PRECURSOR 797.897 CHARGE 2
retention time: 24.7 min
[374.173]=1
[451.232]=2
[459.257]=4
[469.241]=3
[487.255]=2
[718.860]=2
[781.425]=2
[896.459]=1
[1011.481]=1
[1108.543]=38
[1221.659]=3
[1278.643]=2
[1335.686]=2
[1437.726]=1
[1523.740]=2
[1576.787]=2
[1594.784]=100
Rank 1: ASTGGIPDDLEHAVGR [almost certain]
Mods: none; Chemical formula: C66H107N21O25; Monoisotopic mass: 1593.7747 Da; Bonds covered: 9 of 15; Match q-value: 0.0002; Protein: Cytochrome c oxidase subunit 5B (AM587_10000593, W2K8H5); Organism: Phytophthora nicotianae; Measured neutral mass: 1593.779 Da; Termini: one end was not made by the enzyme
Ion assignments:
374.17 → b5
451.23 → LEHA internal
459.26 → a6
469.24 → b6-H2O
487.26 → b6
718.86 → y14++
781.43 → y7
896.46 → y8
1011.48 → y9
1108.54 → y10
1278.64 → y12
1335.69 → y13
1523.74 → y15
1594.78 → p

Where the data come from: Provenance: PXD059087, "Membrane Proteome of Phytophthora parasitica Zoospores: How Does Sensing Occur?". The sample was taken from Phytophthora nicotianae. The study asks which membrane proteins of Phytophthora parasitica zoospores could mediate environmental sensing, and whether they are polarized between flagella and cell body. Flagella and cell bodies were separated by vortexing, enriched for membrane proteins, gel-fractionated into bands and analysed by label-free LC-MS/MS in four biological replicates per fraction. Conditions of this sample: material: zoospore flagella membrane fraction; time: zoospore stage; medium: V8 liquid medium, then 2% water agar for 7 days, zoospores released in water; extract: membrane-enriched (Mem-PER), SDS-PAGE gel band in-gel tryptic digest. The proteins were cleaved with trypsin. Acquisition was done on timsTOF Pro.